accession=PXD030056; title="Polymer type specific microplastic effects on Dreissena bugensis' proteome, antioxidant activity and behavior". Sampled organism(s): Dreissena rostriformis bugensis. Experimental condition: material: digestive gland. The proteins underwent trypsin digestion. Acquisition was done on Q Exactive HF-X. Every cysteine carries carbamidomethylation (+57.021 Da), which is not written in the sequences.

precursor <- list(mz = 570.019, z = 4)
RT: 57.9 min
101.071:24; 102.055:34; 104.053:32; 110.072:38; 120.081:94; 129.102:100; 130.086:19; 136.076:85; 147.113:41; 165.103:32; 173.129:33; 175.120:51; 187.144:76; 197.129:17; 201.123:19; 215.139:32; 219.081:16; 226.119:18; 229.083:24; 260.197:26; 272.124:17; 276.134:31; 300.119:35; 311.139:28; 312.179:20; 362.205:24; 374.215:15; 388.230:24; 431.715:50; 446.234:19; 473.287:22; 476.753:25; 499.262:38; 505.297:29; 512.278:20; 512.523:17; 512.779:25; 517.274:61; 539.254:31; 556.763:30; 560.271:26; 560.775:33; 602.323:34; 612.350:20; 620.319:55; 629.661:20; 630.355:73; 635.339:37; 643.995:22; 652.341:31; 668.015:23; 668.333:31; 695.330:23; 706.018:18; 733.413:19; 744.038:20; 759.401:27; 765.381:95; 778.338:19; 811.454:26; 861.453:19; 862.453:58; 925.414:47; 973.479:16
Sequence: TKHTQQMEQYNEELENVR (90%)
Intensity explained: 26%
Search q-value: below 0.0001
Precursor neutral mass: 2276.047 Da
Residues whose order the peaks leave open: T1-Q9, Y10-E12, N16-V17
Peaks accounted for: 175.120 = y1 +R | 388.230 = y3 +NV | 517.274 = y4 +E | 630.355 = y5 +L | 759.401 = y6 +E | 556.763 = b9++ | 499.262 = y4-H2O | 612.350 = y5-H2O | 226.119 = b4-NH3++ | 101.071 = imm. Q | 102.055 = imm. E | 104.053 = imm. M | 110.072 = imm. H | 136.076 = imm. Y